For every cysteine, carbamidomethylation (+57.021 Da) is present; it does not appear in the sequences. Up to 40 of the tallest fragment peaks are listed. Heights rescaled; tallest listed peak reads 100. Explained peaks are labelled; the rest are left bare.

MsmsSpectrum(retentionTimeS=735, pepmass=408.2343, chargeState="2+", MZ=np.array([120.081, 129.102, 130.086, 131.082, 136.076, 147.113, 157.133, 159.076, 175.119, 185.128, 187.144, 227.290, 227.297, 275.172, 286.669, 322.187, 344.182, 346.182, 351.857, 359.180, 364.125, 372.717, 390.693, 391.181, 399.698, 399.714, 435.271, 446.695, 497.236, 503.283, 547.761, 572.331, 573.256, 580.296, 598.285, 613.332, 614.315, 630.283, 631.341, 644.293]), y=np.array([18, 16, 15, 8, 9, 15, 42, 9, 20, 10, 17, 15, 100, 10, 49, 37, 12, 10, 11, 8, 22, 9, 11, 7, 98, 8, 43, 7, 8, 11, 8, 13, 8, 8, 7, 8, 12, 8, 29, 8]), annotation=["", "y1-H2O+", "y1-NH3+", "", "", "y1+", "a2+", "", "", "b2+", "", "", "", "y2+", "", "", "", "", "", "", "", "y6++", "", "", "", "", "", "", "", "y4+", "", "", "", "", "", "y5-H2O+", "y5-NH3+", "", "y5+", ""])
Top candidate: ALQDIQK (confidence 0.99)
Elemental formula: C35H62N10O12
Error: -1.0 ppm
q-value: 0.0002
Measured neutral mass: 814.454 Da
Order not shown by the fragments: D4-I5

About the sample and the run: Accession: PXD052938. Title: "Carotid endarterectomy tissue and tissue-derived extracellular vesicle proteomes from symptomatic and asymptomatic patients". The sample analysed here came from Homo sapiens. Tissue was pulverised and extracted in RIPA buffer. EVs were isolated by collagenase digestion, size exclusion chromatography and density gradient ultracentrifugation. Digestion used the PreOmics iST kit (Lys-C/trypsin). Label-free LC-MS/MS was run on an Orbitrap Exploris 480. Peptides were produced with trypsin as the protease. Mass spectrometer: Orbitrap Exploris 480. Fragmentation method: HCD.